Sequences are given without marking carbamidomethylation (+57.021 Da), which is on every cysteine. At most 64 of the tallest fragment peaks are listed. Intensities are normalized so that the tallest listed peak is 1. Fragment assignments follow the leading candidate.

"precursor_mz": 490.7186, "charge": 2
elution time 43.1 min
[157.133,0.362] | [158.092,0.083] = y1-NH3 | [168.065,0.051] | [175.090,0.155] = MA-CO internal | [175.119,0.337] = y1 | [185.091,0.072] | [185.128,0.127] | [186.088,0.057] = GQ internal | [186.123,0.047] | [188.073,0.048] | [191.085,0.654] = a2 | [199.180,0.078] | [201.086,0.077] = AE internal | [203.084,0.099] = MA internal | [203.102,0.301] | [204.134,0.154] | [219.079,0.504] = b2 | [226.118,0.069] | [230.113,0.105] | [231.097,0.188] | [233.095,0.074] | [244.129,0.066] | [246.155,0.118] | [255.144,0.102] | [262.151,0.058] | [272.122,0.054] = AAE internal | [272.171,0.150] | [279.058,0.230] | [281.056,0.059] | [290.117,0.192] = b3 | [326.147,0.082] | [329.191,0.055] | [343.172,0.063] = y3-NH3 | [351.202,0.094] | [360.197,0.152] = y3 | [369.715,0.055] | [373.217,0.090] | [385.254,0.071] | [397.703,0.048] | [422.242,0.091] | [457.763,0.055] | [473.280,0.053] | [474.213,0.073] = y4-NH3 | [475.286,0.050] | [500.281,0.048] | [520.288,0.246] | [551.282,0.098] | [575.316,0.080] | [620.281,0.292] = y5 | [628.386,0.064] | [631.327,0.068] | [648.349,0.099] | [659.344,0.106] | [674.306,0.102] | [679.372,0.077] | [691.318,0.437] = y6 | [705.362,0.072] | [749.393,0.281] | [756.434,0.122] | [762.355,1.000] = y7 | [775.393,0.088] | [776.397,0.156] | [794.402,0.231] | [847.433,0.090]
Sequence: SMAAEMGQR [99%]
Modifications: none; Elemental formula: C37H65N13O14S2; Calculated monoisotopic mass: 979.4215 Da; Precursor error: +1.1 ppm; Cleavages seen: 5 of 8; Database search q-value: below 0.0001; Protein: Uncharacterized protein (SPOA0123, Q5LLA3); Location: 642-650; Neutral mass: 979.423 Da; Order not shown by the fragments: S1-M2, E5-M6, G7-Q8
Probably mixed in: ALDKEAFGK, 2+, precursor 489.77. Ions: b2 185.128, y2 204.134, y3 351.202, y4 422.242, y5 551.282, y6 679.372, b7 775.393, y7 794.402

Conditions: The study covers Alteromonas macleodii and Ruegeria pomeroyi DSS-3. Sample details: strain: DSS-3; material: cells; medium: acetate. Protein digestion was performed with trypsin. Note that the instrument was Orbitrap Fusion.